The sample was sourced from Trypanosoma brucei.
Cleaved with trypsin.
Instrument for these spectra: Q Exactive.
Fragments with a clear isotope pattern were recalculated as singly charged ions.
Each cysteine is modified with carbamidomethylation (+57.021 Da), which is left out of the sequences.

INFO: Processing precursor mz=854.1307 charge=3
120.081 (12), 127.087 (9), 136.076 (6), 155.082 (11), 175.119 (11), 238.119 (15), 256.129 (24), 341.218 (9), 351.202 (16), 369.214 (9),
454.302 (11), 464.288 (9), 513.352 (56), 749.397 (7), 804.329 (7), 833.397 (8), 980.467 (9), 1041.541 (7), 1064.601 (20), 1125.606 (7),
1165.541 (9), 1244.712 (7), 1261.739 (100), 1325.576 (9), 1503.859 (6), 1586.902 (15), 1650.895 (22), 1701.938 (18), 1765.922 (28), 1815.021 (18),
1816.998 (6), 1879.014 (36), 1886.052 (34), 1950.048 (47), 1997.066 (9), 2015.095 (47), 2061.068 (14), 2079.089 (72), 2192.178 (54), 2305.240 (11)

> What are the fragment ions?
y1 +R = 175.119; y4 +KPL = 513.352; y11 = 1261.739; y13 +LE = 1503.859; y14 +M(+15.99) = 1650.895; y15 +D = 1765.922; y16 +L = 1879.014; y17 +A = 1950.048; y18 +E = 2079.089; y19 +L = 2192.178; b2 +GP = 155.082; b3 +T = 256.129; b4 +L = 369.214; y11-NH3 = 1244.712; y14-CH4SO = 1586.902; y15-CH4SO = 1701.938; y16-CH4SO = 1815.021; y17-CH4SO = 1886.052; y18-CH4SO = 2015.095; y18-H2O = 2061.068; b3-H2O = 238.119; b4-H2O = 351.202; b5-H2O = 464.288; a2 = 127.087; a4 = 341.218

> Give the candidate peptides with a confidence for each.
GPTLLEALDM(+15.99)LEPPVRPSDKPLR
How sure: 0.99